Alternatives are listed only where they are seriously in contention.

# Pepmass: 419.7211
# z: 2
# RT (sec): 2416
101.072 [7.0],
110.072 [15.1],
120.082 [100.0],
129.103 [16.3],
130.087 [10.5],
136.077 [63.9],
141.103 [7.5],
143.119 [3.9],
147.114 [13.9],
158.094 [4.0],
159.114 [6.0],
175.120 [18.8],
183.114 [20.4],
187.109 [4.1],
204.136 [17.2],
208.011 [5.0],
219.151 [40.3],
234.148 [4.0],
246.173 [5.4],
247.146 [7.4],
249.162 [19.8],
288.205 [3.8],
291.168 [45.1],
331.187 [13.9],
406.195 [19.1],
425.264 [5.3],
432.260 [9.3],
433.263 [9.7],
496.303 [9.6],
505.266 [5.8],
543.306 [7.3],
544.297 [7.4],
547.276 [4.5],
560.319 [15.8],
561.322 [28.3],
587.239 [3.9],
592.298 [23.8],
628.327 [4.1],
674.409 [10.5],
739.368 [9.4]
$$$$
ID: VFSVD[Carbamidomethyl]SK
Assignment confidence: 40%
Competing matches: VFSVDSK[Carbamidomethyl] (25%)
Matched peaks, taking the likeliest candidate:
imm(F)	120.082
y1-H2O	129.103
y1-NH3	130.087
y1	147.114
a2	219.151
y2	234.148
b2	247.146
y3	406.195
y4	505.266
y5	592.298
y6	739.368

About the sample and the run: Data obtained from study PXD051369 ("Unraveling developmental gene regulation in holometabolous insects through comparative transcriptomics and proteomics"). organism=Bombyx mori. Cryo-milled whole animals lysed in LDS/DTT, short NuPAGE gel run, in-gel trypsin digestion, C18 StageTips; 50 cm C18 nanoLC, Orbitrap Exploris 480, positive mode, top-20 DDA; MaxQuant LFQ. Conditions of this sample: material: whole animal; time: egg, freshly laid (white); stage: egg. Digestion: trypsin. Precursors were fragmented using HCD; instrument: Orbitrap Exploris 480.